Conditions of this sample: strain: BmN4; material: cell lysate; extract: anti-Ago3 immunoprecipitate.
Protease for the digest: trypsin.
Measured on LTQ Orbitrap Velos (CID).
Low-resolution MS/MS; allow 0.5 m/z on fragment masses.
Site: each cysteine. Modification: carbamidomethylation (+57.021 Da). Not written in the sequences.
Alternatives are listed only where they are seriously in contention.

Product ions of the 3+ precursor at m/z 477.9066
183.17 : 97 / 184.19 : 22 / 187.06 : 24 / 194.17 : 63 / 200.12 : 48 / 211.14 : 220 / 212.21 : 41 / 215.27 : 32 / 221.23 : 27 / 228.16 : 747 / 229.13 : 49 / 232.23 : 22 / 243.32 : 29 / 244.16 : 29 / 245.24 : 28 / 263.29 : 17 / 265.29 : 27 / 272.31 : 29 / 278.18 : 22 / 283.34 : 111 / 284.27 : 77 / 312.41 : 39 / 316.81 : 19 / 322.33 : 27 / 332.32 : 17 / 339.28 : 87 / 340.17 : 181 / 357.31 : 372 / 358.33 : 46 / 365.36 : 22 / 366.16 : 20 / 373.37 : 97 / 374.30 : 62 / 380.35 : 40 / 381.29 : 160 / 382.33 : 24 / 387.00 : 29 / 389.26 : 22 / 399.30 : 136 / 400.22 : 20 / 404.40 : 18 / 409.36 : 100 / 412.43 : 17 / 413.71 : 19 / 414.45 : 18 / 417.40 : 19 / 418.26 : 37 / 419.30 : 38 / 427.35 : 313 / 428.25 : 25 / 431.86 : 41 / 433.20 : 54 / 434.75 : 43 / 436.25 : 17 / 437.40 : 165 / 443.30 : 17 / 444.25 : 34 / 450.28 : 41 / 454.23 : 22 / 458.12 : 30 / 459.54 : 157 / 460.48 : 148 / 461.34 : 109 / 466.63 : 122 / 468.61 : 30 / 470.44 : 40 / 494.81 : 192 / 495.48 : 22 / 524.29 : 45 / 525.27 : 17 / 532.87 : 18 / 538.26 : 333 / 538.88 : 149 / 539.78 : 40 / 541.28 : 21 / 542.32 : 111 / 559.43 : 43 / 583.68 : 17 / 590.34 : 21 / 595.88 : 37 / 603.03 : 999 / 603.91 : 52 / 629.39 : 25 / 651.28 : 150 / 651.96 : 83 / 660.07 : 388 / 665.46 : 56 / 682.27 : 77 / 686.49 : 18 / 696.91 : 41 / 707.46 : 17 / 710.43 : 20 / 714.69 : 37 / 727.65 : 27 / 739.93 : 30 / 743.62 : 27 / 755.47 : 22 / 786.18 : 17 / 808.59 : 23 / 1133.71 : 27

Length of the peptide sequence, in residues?
Number of residues: 12.

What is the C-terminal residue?
R, that is, arginine.

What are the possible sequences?
LNESDSAWRPTR
Assignment confidence: very strong, 99%
Also possible: none

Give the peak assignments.
373.37 [y3], 437.40 [y7^2], 494.81 [y8^2], 538.26 [y9^2], 603.03 [y10^2], 660.07 [y11^2], 228.16 [b2], 357.31 [b3], 444.25 [b4], 559.43 [b5], 211.14 [b2-NH3], 339.28 [b3-H2O], 340.17 [b3-NH3], 427.35 [b4-NH3], 541.28 [b5-H2O], 542.32 [b5-NH3], 428.25 [b4-NH3+i]